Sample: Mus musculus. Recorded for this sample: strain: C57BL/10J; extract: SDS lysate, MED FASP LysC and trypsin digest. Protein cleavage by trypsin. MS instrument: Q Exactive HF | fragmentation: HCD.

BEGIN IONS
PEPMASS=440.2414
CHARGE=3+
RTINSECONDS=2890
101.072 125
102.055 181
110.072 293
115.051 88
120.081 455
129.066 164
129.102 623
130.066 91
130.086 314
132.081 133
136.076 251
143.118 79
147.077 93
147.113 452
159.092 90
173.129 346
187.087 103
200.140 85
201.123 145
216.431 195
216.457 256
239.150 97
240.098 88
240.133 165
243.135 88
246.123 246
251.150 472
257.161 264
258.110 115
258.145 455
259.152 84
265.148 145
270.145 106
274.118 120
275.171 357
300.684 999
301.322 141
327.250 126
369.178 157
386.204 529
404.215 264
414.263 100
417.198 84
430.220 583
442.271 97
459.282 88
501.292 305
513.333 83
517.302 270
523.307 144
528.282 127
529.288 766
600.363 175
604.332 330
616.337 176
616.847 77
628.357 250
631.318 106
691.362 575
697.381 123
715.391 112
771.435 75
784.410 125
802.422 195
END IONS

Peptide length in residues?
A total of 11 residues.

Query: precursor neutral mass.
1317.702 Da = 3 × (m/z − 1.00728).

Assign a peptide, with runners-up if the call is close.
SWRVVSSIEQK, high, 99%

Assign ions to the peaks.
101.072  immonium Q
102.055  immonium E
129.102  y1-H2O
130.086  y1-NH3
147.113  y1
159.092  immonium W
173.129  SI-CO internal
201.123  SI internal
240.098  EQ-H2O internal
243.135  IE internal
246.123  a2
257.161  y2-H2O
258.110  EQ internal
258.145  y2-NH3
259.152  y4(2+)
265.148  b4(2+)
274.118  b2
275.171  y2
386.204  y3-H2O
404.215  y3
417.198  SSIE internal
430.220  b3
501.292  a4
517.302  y4
523.307  y9(2+)
529.288  b4
600.363  a5
604.332  y5
616.337  y10(2+)
628.357  b5
691.362  y6
697.381  b6-H2O
715.391  b6
784.410  b7-H2O
802.422  b7

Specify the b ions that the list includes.
b2, b3, b4, b5, b6 and b7.

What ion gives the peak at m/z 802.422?
Ion: b7. m/z: 802.422. Corresponds to the first 7 residues (SWRVVSS), charge 1+.